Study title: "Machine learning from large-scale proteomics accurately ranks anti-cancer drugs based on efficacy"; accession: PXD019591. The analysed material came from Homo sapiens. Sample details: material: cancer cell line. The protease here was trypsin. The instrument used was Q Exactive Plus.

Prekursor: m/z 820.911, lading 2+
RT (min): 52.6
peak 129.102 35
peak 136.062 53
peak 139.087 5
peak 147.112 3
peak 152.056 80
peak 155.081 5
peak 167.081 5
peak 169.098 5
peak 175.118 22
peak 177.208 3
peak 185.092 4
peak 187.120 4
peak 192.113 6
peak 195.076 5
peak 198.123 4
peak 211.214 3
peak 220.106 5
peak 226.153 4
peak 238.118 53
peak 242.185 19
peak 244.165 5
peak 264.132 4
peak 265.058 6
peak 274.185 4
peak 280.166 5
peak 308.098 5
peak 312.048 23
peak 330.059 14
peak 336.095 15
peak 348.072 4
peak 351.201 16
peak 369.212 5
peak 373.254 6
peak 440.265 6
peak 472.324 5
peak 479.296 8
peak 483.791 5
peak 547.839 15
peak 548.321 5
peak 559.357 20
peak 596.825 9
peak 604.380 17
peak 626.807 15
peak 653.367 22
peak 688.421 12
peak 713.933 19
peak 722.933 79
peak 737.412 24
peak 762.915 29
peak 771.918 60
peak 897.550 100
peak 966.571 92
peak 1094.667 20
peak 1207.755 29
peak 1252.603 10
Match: S[+79.9663]PALKS[+79.9663]PLQSVVVR
How sure: near certain
Modifications: phosphorylation on S1 and phosphorylation on S6; Elemental formula: C66H119N19O25P2; Theoretical neutral mass: 1639.8100 Da; Bond coverage: 10 of 13; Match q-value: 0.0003; Protein's organism: Homo sapiens; Measured neutral mass: 1639.807 Da
Explained peaks: 897.550 y8 | 966.571 y9-H3PO4 | 771.918 precursor-H3PO4++ | 238.118 b3-H3PO4 | 1207.755 y11-H3PO4 | 737.412 y13++ | 175.118 y1 | 653.367 y11++ | 1094.667 y10-H3PO4 | 559.357 y5 | 242.185 internal LK | 604.380 y11-H3PO4++ | 351.201 b4-H3PO4 | 547.839 y10-H3PO4++ | 336.095 b3 | 688.421 y13-H3PO4++ | 596.825 y10++ | 479.296 b5-H3PO4 | 373.254 y3 | 265.058 b2 | 308.098 a3 | 167.081 b2-H3PO4 | 483.791 y9-H3PO4++ | 169.098 internal PA | 472.324 y4 | 274.185 y2